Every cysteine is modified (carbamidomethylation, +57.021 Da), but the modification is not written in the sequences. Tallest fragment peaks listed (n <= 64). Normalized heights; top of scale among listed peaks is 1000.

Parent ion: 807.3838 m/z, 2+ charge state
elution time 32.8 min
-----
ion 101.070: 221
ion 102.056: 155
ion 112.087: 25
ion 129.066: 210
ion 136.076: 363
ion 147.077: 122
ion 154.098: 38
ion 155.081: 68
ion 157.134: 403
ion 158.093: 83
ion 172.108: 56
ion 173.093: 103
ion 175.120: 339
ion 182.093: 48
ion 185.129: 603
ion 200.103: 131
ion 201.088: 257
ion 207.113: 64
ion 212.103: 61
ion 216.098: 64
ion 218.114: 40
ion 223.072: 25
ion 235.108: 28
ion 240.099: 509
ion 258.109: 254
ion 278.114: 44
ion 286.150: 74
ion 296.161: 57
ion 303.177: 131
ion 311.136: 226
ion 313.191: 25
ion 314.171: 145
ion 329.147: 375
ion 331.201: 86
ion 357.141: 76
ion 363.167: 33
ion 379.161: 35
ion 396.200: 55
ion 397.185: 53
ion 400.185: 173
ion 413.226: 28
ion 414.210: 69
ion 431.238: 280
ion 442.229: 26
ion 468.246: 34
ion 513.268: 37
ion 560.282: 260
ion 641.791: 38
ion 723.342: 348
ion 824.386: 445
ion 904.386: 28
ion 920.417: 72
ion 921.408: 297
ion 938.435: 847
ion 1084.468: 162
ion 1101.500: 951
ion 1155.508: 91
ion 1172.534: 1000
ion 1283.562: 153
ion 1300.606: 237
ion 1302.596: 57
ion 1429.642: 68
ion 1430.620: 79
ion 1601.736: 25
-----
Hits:
1. IAEQAYNTYEQQR 0.99
Monoisotopic mass: 1612.7481 Da; Explained intensity: 90%; Protein: Band 7 domain-containing protein (HMPREF9195_01423, A0AA87NLM6); Neutral mass: 1612.753 Da; Order taken from the database: I1-A2
Fragment annotation: 1172.53: y_9, 1101.50: y_8, 938.44: y_7, 185.13: b_2, 240.10: int EQ-H2O, 824.39: y_6, 157.13: a_2, 329.15: int AEQ, 136.08: immonium Y, 723.34: y_5, 175.12: y_1, 921.41: y_7-NH3, 431.24: y_3, 560.28: y_4, 201.09: int AE, 258.11: int EQ, 1300.61: y_10, 311.14: int AEQ-H2O, 101.07: immonium Q, 400.19: int AEQA, 1084.47: y_8-NH3, 102.06: immonium E, 1283.56: y_10-NH3, 314.17: b_3, 200.10: int QA, 303.18: y_2, 173.09: int AE-CO, 1155.51: y_9-NH3, 158.09: y_1-NH3, 286.15: y_2-NH3, 920.42: y_7-H2O, 414.21: y_3-NH3, 1429.64: y_11, 207.11: int AY-CO, 216.10: int NT, 296.16: b_3-H2O, 172.11: int QA-CO, 278.11: int YN, 641.79: y_10-H2O++, 513.27: b_5, 379.16: int YNT, 363.17: int QAY, 235.11: int AY, 413.23: y_3-H2O, 442.23: b_4, 112.09: immonium R-NH3

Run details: Sample conditions: material: cell pellet. enzyme=trypsin. The experiment used Q Exactive as its mass spectrometer.